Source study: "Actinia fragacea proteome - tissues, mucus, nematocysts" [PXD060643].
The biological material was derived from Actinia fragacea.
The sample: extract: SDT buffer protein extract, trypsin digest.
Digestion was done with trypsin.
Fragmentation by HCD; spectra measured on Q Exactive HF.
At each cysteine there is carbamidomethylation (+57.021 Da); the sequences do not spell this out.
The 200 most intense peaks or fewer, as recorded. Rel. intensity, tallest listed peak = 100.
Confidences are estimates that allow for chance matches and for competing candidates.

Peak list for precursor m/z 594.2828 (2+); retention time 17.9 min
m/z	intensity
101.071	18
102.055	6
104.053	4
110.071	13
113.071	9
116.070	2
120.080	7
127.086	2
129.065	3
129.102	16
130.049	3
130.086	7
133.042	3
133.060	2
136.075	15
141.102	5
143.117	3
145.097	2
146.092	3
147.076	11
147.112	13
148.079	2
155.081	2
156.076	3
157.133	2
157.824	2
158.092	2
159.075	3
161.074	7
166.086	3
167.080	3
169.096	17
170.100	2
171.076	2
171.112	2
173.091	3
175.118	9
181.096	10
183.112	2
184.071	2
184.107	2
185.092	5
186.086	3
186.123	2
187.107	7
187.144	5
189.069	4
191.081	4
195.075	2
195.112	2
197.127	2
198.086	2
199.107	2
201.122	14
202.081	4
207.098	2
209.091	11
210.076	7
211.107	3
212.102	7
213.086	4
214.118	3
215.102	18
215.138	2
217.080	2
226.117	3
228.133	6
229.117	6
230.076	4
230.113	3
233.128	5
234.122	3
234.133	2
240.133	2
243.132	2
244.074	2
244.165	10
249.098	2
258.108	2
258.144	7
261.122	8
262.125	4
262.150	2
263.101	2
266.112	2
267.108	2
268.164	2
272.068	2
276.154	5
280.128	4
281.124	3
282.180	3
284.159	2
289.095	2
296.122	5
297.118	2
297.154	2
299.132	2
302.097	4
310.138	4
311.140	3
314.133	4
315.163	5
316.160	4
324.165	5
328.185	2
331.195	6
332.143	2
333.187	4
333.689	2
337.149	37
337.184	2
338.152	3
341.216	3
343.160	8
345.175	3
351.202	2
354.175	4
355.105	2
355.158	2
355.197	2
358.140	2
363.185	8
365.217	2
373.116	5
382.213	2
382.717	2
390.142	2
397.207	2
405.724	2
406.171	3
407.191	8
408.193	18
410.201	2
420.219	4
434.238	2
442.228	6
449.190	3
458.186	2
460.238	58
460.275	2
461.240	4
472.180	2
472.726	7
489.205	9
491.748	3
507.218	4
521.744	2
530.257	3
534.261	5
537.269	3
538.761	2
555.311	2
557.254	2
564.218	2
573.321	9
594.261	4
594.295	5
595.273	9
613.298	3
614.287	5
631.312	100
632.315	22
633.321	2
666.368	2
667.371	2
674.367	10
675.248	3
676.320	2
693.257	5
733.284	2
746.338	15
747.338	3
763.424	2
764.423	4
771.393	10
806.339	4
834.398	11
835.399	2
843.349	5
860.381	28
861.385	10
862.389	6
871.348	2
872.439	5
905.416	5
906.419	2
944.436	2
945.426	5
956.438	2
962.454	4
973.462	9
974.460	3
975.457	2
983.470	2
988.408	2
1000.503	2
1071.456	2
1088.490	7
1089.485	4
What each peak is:
- y1-NH3, 158.092
- y1, 175.118
- a2, 187.107
- b2, 215.102
- y2, 262.150
- int. PNS-H2O, 281.124
- int. PNS, 299.132
- y6²⁺, 316.160
- b3, 328.185
- y3, 333.187
- int. DIN, 343.160
- y4, 420.219
- b4, 442.228
- int. DIND, 458.186
- y5, 534.261
- b5, 557.254
- y6-H2O, 613.298
- y6-NH3, 614.287
- y6, 631.312
- y6 isotope, 632.315
- y6 2nd isotope, 633.321
- y7, 746.338
- y7 isotope, 747.338
- y8-NH3, 843.349
- y8, 860.381
- y8 isotope, 861.385
- y8 2nd isotope, 862.389
- y9-NH3, 956.438
- y9, 973.462
- y9 isotope, 974.460
- y9 2nd isotope, 975.457
- y10-NH3, 1071.456
- y10, 1088.490
- y10 isotope, 1089.485
ID: VDINDPNSASR - 99%
Theoretical neutral mass: 1186.5578 Da
Share of listed intensity explained: 28%
Precursor neutral mass: 1186.551 Da